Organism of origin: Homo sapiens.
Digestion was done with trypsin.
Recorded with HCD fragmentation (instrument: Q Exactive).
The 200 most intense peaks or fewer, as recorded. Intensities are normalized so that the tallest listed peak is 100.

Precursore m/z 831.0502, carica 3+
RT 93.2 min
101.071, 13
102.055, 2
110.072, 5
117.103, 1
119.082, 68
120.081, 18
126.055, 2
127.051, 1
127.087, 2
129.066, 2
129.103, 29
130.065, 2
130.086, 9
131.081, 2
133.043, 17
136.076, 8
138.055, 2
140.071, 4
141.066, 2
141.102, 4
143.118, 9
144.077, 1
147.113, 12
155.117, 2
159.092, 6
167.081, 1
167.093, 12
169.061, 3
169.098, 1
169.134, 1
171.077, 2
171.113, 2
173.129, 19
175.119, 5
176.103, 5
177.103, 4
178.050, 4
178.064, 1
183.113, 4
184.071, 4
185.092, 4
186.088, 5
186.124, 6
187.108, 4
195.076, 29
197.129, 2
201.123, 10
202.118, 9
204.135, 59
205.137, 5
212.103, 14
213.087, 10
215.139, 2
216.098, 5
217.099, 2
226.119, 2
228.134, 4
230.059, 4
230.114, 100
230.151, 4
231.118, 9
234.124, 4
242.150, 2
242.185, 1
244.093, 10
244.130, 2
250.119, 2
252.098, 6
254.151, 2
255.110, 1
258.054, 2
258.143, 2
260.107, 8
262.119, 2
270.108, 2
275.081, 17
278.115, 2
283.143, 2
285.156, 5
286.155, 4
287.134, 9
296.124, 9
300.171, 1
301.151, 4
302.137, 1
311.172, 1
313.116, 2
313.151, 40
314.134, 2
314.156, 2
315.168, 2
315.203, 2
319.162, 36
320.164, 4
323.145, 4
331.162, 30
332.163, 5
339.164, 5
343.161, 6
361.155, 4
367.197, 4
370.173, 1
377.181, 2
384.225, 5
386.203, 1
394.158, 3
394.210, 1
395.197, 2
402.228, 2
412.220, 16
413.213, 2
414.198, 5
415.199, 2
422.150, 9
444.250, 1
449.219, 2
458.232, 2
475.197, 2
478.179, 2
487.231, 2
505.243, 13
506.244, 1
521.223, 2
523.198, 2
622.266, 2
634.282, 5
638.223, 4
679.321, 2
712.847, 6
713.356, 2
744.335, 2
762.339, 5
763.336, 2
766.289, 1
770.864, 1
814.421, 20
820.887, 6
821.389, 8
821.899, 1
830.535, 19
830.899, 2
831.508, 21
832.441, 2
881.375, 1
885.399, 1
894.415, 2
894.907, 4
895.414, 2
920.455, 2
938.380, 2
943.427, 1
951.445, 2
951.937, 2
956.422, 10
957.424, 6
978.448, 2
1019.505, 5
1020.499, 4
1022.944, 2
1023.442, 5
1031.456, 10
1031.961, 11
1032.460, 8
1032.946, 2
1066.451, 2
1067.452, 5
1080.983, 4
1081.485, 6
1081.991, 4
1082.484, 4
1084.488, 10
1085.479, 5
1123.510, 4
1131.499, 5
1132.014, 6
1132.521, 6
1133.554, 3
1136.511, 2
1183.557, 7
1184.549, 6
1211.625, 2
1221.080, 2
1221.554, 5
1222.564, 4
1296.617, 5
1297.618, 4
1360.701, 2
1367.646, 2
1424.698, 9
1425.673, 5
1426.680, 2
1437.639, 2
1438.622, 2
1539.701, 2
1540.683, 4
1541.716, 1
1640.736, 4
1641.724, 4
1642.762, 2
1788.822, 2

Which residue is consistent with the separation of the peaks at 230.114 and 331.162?
The gap is 101.048, which matches threonine (T), residue mass 101.048.

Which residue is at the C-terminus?
Lysine, written K.

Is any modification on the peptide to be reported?
Yes, specifically carbamidomethylation on C5 and carbamidomethylation on H15.

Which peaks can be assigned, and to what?
ion	m/z
y1 +K	147.113
y2 +G	204.135
y3 +D	319.162
y4 +W	505.243
y5 +E	634.282
y6 +Q	762.339
y7 +H[+57.0215]	956.422
y8 +Q	1084.488
y9 +V	1183.557
y10 +L	1296.617
y11 +A	1367.646
y12 +G	1424.698
y12++	712.847
y13 +D	1539.701
y14 +T	1640.736
y14++	820.887
y15++ +F	894.415
y16++ +N	951.445
y17++ +C[+57.0215]	1031.456
y18++ +V	1080.983
y19++ +T	1131.499
b2 +TQ	230.114
b3 +T	331.162
b9	1067.452
y1-H2O	129.103
y1-NH3	130.086
y2-H2O	186.124
y2-NH3	187.108
y3-H2O	301.151
y3-NH3	302.137
y4-H2O	487.231
y6-H2O	744.335
y8-H2O	1066.451
y15-H2O++	885.399
y17-NH3++	1022.944
b2-H2O	212.103
b2-NH3	213.087
b3-H2O	313.151
b3-NH3	314.134
b4-H2O	412.220
a2	202.118
internal-GA	129.066
internal-TV-CO	173.129
internal-TV-H2O	183.113
internal-TV	201.123
internal-VQ	228.134
internal-NF-CO	234.124
internal-GAL	242.150
internal-DGA	244.093
internal-VC[+57.0215]	260.107
internal-NF	262.119
internal-C[+57.0215]N	275.081
internal-QH[+57.0215]	323.145
internal-TVC[+57.0215]	361.155
internal-C[+57.0215]NF	422.150
internal-TVC[+57.0215]N	475.197
internal-C[+57.0215]NFT	523.198
imm(Q)	101.071
imm(E)	102.055
imm(H)	110.072
imm(F)	120.081
imm(C(cam))	133.043
imm(W)	159.092
y2 M+1	205.137
b2 M+1	231.118
b3-H2O M+1	314.156
y3 M+1	320.164
b3 M+1	332.163
y4 M+1	506.244
y6 M+1	763.336
y14++ M+1	821.389
y7 M+1	957.424
y17++ M+1	1031.961
y17++ M+2	1032.460
y18++ M+1	1081.485
y18++ M+2	1081.991
y18++ M+3	1082.484
y10 M+1	1297.618

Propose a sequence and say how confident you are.
1. TQTVC[+57.0215]NFTDGALVQH[+57.0215]QEWDGK (confidence 90%)

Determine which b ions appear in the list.
b2, b3 and b9.

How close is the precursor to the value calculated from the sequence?
m/z (calc) = 831.0484; error = +2.2 ppm.

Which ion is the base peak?
Ion: b2. m/z: 230.114. Corresponds to the first 2 residues (TQ), charge 1+.

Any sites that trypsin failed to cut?
No.